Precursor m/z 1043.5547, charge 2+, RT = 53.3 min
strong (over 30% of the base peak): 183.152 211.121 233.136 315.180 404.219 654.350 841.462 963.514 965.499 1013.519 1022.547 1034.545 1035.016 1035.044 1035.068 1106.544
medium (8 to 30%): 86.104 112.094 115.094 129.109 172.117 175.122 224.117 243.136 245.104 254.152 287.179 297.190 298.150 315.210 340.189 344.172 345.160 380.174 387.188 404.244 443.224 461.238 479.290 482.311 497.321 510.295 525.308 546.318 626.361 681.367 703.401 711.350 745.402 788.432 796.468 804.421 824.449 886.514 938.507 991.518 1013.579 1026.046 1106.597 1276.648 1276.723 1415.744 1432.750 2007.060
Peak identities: 129.109 = Imm-R | 175.122 = y1 | 287.179 = a3 | 298.150 = b3-NH3 | 315.180 = b3 | 344.172 = internal LET | 387.188 = y4-NH3 | 404.219 = y4 | 461.238 = internal PYTV | 497.321 = a5 | 510.295 = internal PIEGL | 525.308 = b5 | 626.361 = a6 | 654.350 = b6 | 711.350 = b7 | 745.402 = y7 | 796.468 = a8 | 824.449 = b8 | 886.514 = y16++ | 963.514 = b9-NH3 | 991.518 = y9-H2O | 1034.545 = p-H2O++ | 1035.044 = p-H2O++ isotope | 1035.068 = p-NH3++ | 1106.597 = y10 | 1415.744 = y13-NH3 | 1432.750 = y13
Possible sequences: {"SARPIEGLRPYTVLETAGR": "strong, 90%"}
Elemental formula: C91H152N28O28; Theoretical neutral mass: 2085.1331 Da; Precursor mass error: -18.3 ppm; Intensity explained: 45%; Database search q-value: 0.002; Observed mass: 2085.095 Da

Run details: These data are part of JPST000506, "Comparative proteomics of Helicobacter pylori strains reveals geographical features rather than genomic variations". Conditions of this sample: organism: Helicobacter pylori. Digest: trypsin.